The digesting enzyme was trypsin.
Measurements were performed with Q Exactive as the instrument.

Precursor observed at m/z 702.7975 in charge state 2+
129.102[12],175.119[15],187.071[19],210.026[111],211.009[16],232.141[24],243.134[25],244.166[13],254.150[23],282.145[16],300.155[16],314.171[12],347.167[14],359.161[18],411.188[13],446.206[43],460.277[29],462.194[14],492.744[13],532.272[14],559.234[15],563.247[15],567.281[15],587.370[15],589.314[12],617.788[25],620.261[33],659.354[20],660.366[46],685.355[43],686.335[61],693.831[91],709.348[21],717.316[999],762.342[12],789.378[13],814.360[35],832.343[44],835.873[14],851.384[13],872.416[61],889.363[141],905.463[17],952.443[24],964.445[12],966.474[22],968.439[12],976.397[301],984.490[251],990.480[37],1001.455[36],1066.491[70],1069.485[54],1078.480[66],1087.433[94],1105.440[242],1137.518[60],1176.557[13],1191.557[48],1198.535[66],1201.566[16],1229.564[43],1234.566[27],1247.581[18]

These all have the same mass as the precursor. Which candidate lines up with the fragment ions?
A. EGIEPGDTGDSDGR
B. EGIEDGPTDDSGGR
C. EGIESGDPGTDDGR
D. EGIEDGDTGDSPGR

Answer: C
b and y ion matches: 7 for A, 6 for B, 14 for C and 6 for D.

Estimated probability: 0.99
Matched peaks:
ion	m/z
y1	175.119
b2	187.071
y2	232.141
IE internal	243.134
b3-H2O	282.145
b3	300.155
y3	347.167
y7^2+	359.161
b4-H2O	411.188
y4	462.194
y5	563.247
y6	620.261
y7	717.316
y8	832.343
y9	889.363
y10	976.397
y11-H2O	1087.433
y11	1105.440